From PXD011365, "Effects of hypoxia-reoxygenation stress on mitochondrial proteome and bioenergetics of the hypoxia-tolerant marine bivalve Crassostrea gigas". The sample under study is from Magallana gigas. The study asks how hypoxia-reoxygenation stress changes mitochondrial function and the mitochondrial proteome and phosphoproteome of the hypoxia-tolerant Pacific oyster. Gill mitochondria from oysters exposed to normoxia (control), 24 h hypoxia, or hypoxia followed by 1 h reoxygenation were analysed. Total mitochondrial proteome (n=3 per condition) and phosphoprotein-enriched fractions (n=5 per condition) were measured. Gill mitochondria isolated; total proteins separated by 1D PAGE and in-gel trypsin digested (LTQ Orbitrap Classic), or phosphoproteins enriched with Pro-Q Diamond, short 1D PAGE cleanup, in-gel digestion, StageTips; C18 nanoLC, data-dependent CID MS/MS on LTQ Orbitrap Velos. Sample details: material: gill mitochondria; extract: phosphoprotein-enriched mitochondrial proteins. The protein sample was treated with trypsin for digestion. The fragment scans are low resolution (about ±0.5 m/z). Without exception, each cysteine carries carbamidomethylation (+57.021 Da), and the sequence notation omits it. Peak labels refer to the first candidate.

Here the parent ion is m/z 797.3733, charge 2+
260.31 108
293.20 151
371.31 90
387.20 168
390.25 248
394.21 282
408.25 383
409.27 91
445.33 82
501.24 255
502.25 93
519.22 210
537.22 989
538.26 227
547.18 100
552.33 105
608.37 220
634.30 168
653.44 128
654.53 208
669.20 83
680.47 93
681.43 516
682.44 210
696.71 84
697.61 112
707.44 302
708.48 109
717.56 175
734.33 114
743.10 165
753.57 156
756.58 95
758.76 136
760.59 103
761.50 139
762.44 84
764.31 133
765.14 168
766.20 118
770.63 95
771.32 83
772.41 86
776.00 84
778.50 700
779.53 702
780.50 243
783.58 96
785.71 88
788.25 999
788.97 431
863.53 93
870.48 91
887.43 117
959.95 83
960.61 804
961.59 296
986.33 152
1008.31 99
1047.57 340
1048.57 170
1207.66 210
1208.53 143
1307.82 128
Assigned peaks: 445.33: y4, 608.37: y5, 707.44: y6, 863.53: y8, 960.61: y9, 1047.57: y10, 1207.66: y11, 717.56: y13^2, 387.20: b3, 547.18: b4, 634.30: b5, 887.43: b8, 986.33: b9, 519.22: a4, 708.48: y6 M+1, 961.59: y9 M+1, 1048.57: y10 M+1, 1208.53: y11 M+1
Peptide call: CPECSPGVVYVQAK
Match probability: 0.99
Modifications: only the fixed ones
Calculated mass: 1592.7327 Da
Explained intensity: 28%
Cleavages seen: 8 of 13
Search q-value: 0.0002
Order taken from the database: P2-E3, G7-V8, V11-K14